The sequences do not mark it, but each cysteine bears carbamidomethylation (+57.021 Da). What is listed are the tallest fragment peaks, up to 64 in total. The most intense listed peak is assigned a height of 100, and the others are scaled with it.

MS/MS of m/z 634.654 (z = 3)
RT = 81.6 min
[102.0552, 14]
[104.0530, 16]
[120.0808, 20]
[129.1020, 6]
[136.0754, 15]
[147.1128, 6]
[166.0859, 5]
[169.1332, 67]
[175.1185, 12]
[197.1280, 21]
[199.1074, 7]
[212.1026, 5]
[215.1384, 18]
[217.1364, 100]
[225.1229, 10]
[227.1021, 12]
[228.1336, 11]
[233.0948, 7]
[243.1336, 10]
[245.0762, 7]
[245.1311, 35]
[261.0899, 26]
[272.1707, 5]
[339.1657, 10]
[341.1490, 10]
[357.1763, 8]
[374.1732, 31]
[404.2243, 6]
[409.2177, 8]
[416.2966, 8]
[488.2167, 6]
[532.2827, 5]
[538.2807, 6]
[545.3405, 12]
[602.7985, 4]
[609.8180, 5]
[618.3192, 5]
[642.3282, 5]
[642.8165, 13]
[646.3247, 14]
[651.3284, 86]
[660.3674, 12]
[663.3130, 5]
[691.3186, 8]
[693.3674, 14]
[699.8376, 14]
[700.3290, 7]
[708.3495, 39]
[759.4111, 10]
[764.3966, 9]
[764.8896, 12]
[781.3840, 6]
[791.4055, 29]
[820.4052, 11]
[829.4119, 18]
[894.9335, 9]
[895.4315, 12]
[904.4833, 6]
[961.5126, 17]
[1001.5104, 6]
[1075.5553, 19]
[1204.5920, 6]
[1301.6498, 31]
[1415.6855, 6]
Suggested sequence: IMEINPENGIMDELRK, 99%
Monoisotopic mass: 1900.9387 Da
Order not fixed by the main ion series: L14-R15
Peak labels: 147.1128 = y1, 416.2966 = y3, 545.3405 = y4, 660.3674 = y5, 791.4055 = y6, 904.4833 = y7, 961.5126 = y8, 1075.5553 = y9, 538.2807 = y9^2, 1204.5920 = y10, 602.7985 = y10^2, 1301.6498 = y11, 651.3284 = y11^2, 1415.6855 = y12, 708.3495 = y12^2, 764.8896 = y13^2, 829.4119 = y14^2, 894.9335 = y15^2, 245.1311 = b2, 374.1732 = b3, 129.1020 = y1-H2O, 642.3282 = y11-H2O^2, 642.8165 = y11-NH3^2, 699.8376 = y12-NH3^2, 820.4052 = y14-H2O^2, 217.1364 = a2, 199.1074 = int PE-CO, 212.1026 = int NP, 215.1384 = int EI-CO, 225.1229 = int EI-H2O, 227.1021 = int PE, 228.1336 = int IN, 233.0948 = int ME-CO, 243.1336 = int EI, 245.0762 = int DE, 261.0899 = int ME, 339.1657 = int EIN-H2O, 357.1763 = int EIN, 488.2167 = int MEIN, 102.0552 = immonium E, 104.0530 = immonium M, 895.4315 = y15^2 isotope

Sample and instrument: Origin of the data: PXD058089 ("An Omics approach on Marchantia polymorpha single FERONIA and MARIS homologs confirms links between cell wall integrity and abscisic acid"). Sample origin: Marchantia polymorpha. Recorded for this sample: run type: fraction series; material: thallus with rhizoids; pooled conditions: Tak-1, Tak-2, Mpfer-1, Mpmri-1; extract: strong cation exchange fractionation; fraction: SCX fraction 7. enzyme=trypsin. Tandem mass spectra were obtained on Q Exactive Plus by means of HCD fragmentation.